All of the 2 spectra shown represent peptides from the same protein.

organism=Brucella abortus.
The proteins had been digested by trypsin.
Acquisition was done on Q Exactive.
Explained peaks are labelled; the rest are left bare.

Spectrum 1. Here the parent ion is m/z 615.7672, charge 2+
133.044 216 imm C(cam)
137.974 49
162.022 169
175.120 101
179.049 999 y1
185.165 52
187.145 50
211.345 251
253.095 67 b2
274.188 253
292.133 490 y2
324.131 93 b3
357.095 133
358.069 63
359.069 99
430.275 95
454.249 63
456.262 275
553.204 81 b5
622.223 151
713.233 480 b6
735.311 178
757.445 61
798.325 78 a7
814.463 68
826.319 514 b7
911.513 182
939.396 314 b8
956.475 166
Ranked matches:
1. DHADNC[Carbamidomethyl]IIIC[Carbamidomethyl] (prob. 99%)

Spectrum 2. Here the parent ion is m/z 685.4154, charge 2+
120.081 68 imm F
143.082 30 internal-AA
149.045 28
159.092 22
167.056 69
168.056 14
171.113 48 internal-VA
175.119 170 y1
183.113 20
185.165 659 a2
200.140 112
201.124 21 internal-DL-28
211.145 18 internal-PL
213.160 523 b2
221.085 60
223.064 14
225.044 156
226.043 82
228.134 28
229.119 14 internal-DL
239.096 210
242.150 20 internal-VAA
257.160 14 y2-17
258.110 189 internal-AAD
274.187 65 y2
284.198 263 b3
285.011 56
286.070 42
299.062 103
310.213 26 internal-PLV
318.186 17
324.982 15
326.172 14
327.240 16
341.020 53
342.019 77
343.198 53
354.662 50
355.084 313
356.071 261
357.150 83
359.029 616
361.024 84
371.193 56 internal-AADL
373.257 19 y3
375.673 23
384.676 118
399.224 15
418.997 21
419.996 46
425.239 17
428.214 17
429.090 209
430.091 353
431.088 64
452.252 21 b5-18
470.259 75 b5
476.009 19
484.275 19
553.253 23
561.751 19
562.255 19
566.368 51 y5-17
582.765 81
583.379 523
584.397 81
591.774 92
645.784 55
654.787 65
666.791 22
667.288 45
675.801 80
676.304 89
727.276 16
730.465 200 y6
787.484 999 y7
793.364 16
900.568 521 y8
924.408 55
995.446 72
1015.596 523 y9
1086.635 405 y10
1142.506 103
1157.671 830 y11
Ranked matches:
1. LVAADLGFPLVVR (prob. 99%)

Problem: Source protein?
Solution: Carbamoyl phosphate synthase large chain (carB, Q57C24).

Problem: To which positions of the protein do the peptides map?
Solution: DHADNCIIIC (276-285), LVAADLGFPLVVR (766-778).

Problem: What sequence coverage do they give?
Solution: Out of 1162 residues, 23; that is 2%.